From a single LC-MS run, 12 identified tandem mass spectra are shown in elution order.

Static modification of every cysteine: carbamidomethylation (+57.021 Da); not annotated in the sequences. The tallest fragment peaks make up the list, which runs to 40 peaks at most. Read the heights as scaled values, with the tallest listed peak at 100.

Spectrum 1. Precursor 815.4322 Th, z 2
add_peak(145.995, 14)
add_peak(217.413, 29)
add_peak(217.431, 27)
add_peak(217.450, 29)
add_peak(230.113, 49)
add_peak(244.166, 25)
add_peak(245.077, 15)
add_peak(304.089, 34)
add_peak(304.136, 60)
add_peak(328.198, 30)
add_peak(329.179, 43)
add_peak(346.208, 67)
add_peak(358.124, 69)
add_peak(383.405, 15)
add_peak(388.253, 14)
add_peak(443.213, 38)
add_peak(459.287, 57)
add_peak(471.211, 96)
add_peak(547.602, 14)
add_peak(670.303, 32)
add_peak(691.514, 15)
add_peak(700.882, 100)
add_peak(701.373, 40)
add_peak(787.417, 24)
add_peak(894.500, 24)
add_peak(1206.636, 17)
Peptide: TQPPPSQPLPQSQPK
P(correct): 90%
Mods: none
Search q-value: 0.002
Explained peaks: 244.166 [y2 +PK], 894.500 [y8], 1206.636 [y11 +PSQ], 700.882 [y13(2+) +PP], 230.113 [b2 +TQ]

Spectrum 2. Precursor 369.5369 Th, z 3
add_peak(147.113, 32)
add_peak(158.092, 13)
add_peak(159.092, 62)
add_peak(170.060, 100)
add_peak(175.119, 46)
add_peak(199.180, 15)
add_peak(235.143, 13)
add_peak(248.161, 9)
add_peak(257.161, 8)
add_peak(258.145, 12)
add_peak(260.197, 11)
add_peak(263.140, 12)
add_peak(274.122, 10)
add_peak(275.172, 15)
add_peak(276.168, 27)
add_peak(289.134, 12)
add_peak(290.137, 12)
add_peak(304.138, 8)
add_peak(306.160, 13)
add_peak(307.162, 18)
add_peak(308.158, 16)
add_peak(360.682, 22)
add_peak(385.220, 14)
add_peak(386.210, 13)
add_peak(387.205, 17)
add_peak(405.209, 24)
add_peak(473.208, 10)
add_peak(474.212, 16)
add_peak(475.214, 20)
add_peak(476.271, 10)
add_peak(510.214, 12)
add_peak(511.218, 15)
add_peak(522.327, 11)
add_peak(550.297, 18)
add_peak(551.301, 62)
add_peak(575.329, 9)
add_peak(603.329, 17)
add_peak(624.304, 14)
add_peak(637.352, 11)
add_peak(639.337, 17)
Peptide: FLRDAVETR
P(correct): 98%
Mods: none
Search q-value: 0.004
Explained peaks: 175.119 [y1 +R], 276.168 [y2 +T], 405.209 [y3 +E], 603.329 [b5], 158.092 [y1-NH3], 387.205 [y3-H2O], 575.329 [a5]

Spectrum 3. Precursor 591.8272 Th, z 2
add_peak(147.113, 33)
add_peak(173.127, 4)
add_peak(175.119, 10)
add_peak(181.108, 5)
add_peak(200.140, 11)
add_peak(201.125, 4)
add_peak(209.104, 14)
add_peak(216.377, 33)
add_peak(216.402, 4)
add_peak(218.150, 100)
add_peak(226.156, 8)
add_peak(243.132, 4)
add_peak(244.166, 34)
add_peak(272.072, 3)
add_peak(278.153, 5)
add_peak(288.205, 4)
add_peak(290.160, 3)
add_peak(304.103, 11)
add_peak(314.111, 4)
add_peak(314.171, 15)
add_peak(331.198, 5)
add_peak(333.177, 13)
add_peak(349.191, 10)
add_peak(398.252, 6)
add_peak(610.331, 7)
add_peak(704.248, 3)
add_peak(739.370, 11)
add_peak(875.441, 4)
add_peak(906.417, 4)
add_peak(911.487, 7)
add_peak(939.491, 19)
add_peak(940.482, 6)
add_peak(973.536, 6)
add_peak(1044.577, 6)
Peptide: RLQPDELSPK
P(correct): 99%
Mods: none
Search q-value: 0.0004
Explained peaks: 147.113 [y1 +K], 244.166 [y2 +P], 331.198 [y3 +S], 398.252 [b3 +RLQ], 610.331 [b5 +PD], 739.370 [b6 +E], 939.491 [b8 +LS], 226.156 [y2-H2O], 314.171 [y3-NH3]

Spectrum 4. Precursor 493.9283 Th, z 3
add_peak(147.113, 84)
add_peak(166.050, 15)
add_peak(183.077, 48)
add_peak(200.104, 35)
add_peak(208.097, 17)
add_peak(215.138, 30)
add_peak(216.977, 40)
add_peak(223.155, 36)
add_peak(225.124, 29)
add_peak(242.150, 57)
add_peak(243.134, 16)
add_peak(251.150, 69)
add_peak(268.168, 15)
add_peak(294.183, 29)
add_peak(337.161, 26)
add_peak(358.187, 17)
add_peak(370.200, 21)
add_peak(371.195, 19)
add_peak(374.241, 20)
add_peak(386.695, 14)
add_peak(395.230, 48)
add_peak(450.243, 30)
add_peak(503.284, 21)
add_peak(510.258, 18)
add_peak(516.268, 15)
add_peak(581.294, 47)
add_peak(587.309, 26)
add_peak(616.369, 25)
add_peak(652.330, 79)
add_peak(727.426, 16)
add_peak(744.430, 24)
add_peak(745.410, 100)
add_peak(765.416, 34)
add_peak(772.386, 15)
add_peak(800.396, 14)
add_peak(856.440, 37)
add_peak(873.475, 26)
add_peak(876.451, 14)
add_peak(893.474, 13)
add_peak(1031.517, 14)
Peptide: AQHLHQLAADTFK
P(correct): 99%
Mods: none
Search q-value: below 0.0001
Explained peaks: 147.113 [y1 +K], 294.183 [y2 +F], 395.230 [y3 +T], 510.258 [y4 +D], 581.294 [y5 +A], 652.330 [y6 +A], 765.416 [y7 +L], 893.474 [y8 +Q], 200.104 [b2 +AQ], 337.161 [b3 +H], 450.243 [b4 +L], 587.309 [b5 +H], 358.187 [b6(2+) +Q], 876.451 [y8-NH3], 183.077 [b2-NH3], 223.155 [internal-HL-CO], 251.150 [internal-HL], 516.268 [internal-QHLH]
Likely also present: LQELEGAVK (2+, m/z 493.78): 242.150 [b2], 371.195 [b3], 374.241 [y4], 503.284 [y5], 616.369 [y6], 745.410 [y7], 873.475 [y8]

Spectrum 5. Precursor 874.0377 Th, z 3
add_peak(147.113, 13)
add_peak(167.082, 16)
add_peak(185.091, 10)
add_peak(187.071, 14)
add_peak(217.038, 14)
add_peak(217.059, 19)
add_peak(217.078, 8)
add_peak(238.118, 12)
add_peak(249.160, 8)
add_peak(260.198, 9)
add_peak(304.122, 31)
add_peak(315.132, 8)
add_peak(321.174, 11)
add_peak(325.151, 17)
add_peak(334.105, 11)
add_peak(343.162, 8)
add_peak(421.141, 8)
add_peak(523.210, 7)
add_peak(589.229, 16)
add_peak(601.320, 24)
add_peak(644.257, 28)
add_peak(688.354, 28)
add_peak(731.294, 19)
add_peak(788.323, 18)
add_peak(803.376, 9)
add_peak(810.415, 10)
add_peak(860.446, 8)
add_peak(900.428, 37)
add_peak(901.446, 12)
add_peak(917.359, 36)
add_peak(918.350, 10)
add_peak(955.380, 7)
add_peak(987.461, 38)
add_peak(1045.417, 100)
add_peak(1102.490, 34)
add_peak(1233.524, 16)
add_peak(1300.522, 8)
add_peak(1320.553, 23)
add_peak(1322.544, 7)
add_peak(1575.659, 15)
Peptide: RGGDEESGEQPSASMDSPDSPDELK
P(correct): 99%
Mods: none
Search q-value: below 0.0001
Explained peaks: 147.113 [y1 +K], 260.198 [y2 +L], 601.320 [y5 +PDE], 688.354 [y6 +S], 803.376 [y7 +D], 900.428 [y8 +P], 987.461 [y9 +S], 1102.490 [y10 +D], 1233.524 [y11 +M], 1320.553 [y12 +S], 1575.659 [y15 +PSA], 644.257 [b6], 731.294 [b7 +S], 788.323 [b8 +G], 917.359 [b9 +E], 1045.417 [b10 +Q], 523.210 [b10(2+)], 1300.522 [b13 +PSA], 167.082 [internal-PS-H2O], 185.091 [internal-PS], 187.071 [internal-GE], 334.105 [internal-SMD], 343.162 [internal-PSAS], 421.141 [internal-SMDS], 589.229 [internal-PSASMD]

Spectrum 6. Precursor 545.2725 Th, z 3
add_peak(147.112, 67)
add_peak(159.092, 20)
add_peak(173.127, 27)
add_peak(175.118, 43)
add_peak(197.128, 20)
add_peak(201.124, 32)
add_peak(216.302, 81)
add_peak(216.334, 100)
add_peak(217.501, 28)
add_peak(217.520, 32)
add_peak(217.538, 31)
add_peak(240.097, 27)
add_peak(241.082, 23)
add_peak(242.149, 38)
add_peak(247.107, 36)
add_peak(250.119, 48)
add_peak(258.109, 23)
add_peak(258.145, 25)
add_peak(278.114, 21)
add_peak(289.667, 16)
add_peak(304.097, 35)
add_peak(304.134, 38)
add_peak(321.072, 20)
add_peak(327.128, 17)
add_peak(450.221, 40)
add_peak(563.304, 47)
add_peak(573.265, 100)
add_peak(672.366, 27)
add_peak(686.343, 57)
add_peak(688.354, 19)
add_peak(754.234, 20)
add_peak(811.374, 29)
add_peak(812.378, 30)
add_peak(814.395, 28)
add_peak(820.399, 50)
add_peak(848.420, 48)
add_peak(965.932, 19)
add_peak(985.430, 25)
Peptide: DRATELQEQLSSEK
P(correct): 90%
Mods: none
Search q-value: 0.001
Explained peaks: 147.112 [y1 +K], 450.221 [y4 +SSE], 563.304 [y5 +L], 820.399 [y7 +EQ], 573.265 [b5], 686.343 [b6 +L], 814.395 [b7 +Q], 258.145 [y2-H2O]

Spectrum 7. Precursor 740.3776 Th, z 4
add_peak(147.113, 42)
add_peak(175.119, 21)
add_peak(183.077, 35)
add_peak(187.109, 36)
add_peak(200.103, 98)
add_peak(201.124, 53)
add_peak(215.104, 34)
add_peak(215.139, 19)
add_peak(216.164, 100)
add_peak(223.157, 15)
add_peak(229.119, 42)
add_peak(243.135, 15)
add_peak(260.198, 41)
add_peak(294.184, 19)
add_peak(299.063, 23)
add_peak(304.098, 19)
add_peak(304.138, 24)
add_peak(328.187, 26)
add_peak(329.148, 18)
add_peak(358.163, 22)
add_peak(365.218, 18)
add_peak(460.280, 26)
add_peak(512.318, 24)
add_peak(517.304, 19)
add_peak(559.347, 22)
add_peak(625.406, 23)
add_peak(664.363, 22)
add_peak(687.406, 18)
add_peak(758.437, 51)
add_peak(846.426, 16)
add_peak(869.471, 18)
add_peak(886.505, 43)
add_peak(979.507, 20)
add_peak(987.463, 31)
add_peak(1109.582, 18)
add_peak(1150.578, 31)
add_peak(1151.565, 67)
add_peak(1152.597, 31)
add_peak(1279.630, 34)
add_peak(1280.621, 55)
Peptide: VEELHTHVEAARQEQSEVQAQVAELK
P(correct): 90%
Mods: none
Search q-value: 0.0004
Explained peaks: 147.113 [y1 +K], 260.198 [y2 +L], 460.280 [y4 +AE], 559.347 [y5 +V], 687.406 [y6 +Q], 758.437 [y7 +A], 886.505 [y8 +Q], 229.119 [b2 +VE], 358.163 [b3 +E], 987.463 [b17(2+)], 869.471 [y8-NH3], 201.124 [a2]
Likely also present: AQEGGGSEVFQELK (2+, m/z 739.86): 200.103 [b2], 329.148 [b3], 517.304 [y4], 1150.578 [y11], 1279.630 [y12]

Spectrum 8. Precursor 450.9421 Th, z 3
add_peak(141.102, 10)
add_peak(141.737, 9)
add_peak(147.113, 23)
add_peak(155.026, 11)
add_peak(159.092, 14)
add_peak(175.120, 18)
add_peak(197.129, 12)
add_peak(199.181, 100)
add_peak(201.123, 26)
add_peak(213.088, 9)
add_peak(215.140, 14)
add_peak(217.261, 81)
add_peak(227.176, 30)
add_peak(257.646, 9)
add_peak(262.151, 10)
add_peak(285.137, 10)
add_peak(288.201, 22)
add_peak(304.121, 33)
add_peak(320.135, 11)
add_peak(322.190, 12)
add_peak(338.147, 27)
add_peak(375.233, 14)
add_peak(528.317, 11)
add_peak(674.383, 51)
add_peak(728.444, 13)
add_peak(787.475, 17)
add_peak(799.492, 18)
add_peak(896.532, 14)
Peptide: LLDLPASLRPQK
P(correct): 99%
Mods: none
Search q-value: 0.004
Explained peaks: 147.113 [y1 +K], 728.444 [y6], 896.532 [y8 +PA], 227.176 [b2 +LL], 199.181 [a2]

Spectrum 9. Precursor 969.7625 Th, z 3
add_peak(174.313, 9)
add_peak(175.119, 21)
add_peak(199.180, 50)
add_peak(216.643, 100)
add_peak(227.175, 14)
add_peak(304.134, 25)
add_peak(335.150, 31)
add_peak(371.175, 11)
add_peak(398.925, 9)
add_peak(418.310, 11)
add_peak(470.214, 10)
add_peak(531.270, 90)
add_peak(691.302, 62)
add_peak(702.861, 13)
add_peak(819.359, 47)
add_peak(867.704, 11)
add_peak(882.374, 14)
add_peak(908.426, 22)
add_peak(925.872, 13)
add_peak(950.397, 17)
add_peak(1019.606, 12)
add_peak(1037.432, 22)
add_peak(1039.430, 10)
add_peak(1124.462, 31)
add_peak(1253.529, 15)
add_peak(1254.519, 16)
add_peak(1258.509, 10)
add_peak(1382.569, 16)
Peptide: LLPCLHTLCSGCLEESSMQCPVCR
P(correct): 90%
Mods: only the fixed ones
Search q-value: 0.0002
Explained peaks: 175.119 [y1 +R], 335.150 [y2 +C], 531.270 [y4 +PV], 691.302 [y5 +C], 819.359 [y6 +Q], 950.397 [y7 +M], 1037.432 [y8 +S], 1124.462 [y9 +S], 227.175 [b2 +LL], 199.180 [a2], 371.175 [internal-LPC]

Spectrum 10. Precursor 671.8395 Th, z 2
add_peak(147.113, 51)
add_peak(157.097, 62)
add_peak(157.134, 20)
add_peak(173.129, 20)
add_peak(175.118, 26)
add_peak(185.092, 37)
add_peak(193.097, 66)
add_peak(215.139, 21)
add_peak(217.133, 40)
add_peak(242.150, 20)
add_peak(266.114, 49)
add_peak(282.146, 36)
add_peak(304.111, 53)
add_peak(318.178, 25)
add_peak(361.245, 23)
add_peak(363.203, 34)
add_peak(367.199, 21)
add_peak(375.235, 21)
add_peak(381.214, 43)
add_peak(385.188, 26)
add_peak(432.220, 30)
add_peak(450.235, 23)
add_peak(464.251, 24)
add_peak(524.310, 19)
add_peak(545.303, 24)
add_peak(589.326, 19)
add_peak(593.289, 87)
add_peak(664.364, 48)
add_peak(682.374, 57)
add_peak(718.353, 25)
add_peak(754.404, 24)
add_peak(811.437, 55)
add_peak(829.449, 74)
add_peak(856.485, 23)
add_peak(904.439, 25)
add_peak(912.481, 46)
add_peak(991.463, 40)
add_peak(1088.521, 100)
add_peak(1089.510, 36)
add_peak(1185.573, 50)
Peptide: EGPFGTMVYTIK
P(correct): 90%
Mods: none
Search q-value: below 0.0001
Explained peaks: 147.113 [y1 +K], 361.245 [y3 +TI], 524.310 [y4 +Y], 754.404 [y6 +MV], 912.481 [y8 +GT], 266.114 [b3-H2O]

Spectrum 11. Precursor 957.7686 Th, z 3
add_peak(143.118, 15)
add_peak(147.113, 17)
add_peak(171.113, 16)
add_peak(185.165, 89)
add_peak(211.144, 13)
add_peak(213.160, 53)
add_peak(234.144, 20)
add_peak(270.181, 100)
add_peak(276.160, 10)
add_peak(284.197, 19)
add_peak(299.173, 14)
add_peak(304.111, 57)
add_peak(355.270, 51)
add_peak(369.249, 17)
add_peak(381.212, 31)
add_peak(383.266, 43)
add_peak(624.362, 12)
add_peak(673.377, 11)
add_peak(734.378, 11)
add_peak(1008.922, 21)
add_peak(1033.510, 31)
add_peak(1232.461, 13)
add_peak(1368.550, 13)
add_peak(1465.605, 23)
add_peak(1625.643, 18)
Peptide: VIGLVENMSGFVCPHCSECTNVFSK
P(correct): 90%
Mods: only the fixed ones
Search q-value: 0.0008
Explained peaks: 147.113 [y1 +K], 234.144 [y2 +S], 381.212 [y3 +F], 1368.550 [y11], 1465.605 [y12 +P], 1625.643 [y13 +C], 213.160 [b2 +VI], 270.181 [b3 +G], 383.266 [b4 +L], 185.165 [a2], 355.270 [a4], 143.118 [internal-IG-CO], 171.113 [internal-IG], 284.197 [internal-IGL]

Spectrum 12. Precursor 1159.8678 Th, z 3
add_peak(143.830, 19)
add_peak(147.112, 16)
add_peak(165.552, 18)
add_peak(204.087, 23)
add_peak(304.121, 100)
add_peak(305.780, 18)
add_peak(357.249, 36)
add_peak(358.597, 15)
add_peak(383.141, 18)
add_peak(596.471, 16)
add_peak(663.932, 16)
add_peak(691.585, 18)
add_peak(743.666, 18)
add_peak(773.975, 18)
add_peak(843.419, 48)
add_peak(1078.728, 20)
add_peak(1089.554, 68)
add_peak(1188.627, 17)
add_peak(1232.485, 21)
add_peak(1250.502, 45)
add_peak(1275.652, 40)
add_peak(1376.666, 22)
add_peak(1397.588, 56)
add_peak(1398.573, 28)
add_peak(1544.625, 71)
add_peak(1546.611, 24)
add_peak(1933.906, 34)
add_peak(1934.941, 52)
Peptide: MHHDDGLEDSLFFPSGTTNTSVFVEQNDPLK
P(correct): 90%
Mods: none
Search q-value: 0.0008
Explained peaks: 147.112 [y1 +K], 357.249 [y3 +PL], 843.419 [y7], 1089.554 [y9 +FV], 1188.627 [y10 +V], 1275.652 [y11 +S], 1250.502 [b11], 1397.588 [b12 +F], 1544.625 [b13 +F], 1232.485 [b11-H2O]

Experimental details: Material from Bos taurus was analysed. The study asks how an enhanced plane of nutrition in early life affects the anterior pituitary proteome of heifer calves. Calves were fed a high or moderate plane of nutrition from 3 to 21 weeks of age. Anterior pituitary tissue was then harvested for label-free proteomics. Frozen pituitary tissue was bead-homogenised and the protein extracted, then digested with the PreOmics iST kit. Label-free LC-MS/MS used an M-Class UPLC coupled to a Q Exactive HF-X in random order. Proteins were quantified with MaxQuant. Experimental condition: material: anterior pituitary; time: 21 weeks of age. Digest: trypsin. Fragmentation technique: HCD.